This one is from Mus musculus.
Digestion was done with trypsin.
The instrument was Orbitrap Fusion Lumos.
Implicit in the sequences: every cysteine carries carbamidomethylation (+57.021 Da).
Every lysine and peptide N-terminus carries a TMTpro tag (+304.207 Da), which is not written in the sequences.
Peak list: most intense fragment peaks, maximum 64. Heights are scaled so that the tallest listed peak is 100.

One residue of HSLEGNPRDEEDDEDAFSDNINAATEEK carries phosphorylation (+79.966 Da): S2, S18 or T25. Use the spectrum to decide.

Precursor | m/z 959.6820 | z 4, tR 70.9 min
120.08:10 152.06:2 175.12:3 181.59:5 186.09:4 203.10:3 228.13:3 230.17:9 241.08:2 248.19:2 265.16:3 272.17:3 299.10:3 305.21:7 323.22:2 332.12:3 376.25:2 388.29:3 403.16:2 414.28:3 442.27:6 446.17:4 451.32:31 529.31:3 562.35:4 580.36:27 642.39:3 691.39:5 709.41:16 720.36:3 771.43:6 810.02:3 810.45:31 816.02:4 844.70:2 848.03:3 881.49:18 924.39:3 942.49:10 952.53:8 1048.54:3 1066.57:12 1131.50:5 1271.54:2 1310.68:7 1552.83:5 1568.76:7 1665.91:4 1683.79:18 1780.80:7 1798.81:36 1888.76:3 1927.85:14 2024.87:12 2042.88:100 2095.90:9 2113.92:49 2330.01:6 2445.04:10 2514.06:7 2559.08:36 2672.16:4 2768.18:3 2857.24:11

Supporting ion data: y5 at 881.49, y6 at 952.53 and y7 at 1066.57. Fit: S18, not T25. The ions b13 at 1798.81, b15 at 2042.88 and b16 at 2113.92 fit S18 and not S2. The modification lies on S18, hence HSLEGNPRDEEDDEDAFS(ph)DNINAATEEK.

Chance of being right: 99%
Fragment annotation: imm F = 120.08; int(NA) = 186.09; int(NI) = 228.13; b2²⁺ = 265.16; intact tag = 305.21; a1 = 414.28; b1 = 442.27; y1 = 451.32; b2 = 529.31; y2-H2O = 562.35; y2 = 580.36; b3 = 642.39; y3-H2O = 691.39; y3 = 709.41; b10²⁺ = 720.36; b4 = 771.43; y4 = 810.45; y5 = 881.49; b6 = 942.49; y6 = 952.53; y7 = 1066.57; b9 = 1310.68; b11 = 1568.76; b12 = 1683.79; b13-H2O = 1780.80; b13 = 1798.81; b14 = 1927.85; b15-H2O = 2024.87; b15 = 2042.88; b16-H2O = 2095.90; b16 = 2113.92; b18-H3PO4 = 2330.01; b19-H3PO4 = 2445.04; b20-H3PO4 = 2559.08; b21-H3PO4 = 2672.16; b23-H3PO4 = 2857.24